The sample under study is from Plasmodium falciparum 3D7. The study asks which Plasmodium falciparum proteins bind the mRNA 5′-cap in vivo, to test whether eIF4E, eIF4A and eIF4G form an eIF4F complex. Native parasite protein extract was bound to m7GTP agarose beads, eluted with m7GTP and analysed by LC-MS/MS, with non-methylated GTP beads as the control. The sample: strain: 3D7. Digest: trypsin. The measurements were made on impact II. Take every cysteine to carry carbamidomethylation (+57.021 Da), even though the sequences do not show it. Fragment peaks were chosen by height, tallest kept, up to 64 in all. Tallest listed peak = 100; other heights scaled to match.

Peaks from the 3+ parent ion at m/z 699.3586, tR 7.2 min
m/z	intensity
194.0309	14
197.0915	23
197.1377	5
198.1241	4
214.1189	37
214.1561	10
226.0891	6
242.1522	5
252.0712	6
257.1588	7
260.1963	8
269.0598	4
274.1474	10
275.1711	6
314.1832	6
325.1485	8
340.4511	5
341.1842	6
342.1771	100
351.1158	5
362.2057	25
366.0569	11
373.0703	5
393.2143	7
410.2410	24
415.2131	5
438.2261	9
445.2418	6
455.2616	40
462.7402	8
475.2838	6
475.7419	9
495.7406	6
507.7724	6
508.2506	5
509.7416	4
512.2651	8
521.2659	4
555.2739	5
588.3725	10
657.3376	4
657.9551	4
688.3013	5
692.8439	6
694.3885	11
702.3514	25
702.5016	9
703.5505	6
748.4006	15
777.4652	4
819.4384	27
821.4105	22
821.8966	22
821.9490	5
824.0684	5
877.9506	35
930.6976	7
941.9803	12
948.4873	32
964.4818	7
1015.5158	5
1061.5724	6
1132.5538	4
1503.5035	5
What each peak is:
* 275.1711 = y2 +QK
* 362.2057 = y3 +S
* 475.2838 = y4 +L
* 588.3725 = y5 +L
* 748.4006 = y6 +C
* 819.4384 = y7 +A
* 948.4873 = y8 +E
* 1061.5724 = y9 +I
* 692.8439 = y12^2 +TE[Cation:Na]A
* 821.4105 = y15^2 +GSI
* 877.9506 = y16^2 +I
* 941.9803 = y17^2 +Q
* 214.1189 = b2 +VN
* 342.1771 = b3 +Q
* 455.2616 = b4 +I
* 964.4818 = b9
* 257.1588 = y2-H2O
* 197.0915 = b2-NH3
* 325.1485 = b3-NH3
* 694.3885 = b7-H2O
* 314.1832 = a3
* 214.1561 = int(QI-CO)
* 242.1522 = int(QI)
First choice: VNQIGSITEAIEACLLSQK with a sodium ion in place of a proton (+21.982 Da) (unlocalised) (fairly confident)